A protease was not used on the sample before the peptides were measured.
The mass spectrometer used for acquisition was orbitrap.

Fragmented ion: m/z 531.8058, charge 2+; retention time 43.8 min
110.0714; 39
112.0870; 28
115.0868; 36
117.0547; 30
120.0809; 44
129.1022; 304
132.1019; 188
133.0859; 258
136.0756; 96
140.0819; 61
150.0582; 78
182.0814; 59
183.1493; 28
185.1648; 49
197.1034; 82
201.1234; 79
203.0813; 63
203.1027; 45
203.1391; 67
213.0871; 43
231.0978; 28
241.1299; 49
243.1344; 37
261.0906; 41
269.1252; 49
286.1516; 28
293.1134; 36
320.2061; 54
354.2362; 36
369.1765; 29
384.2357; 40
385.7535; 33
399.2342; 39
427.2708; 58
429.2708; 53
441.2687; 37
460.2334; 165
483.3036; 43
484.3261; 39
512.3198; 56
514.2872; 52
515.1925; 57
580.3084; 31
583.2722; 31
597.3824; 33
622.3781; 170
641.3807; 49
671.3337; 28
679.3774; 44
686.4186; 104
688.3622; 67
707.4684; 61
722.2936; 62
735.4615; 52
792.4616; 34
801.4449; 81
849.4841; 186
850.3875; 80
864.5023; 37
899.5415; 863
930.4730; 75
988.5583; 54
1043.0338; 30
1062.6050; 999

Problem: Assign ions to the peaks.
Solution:
  182.08 y1
  580.31 y4
  679.38 y5
  792.46 y6
  849.48 y7
  384.24 b4
  483.30 b5
  320.21 b6^2+
  441.27 b8^2+
  293.11 y2-H2O
  988.56 y8-NH3
  197.10 b2-NH3
  622.38 b6-NH3
  735.46 b7-NH3
  864.50 b8-NH3
  1062.61 precursor
  112.09 imm(R-NH3)
  136.08 imm(Y)

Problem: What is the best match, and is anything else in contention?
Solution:
#1 GRGLVRLEY, 99%

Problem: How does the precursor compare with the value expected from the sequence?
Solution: Since the calculated m/z is 531.8064, the error works out to -1.1 ppm.

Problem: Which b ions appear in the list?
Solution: b4, b5, b6 and b8.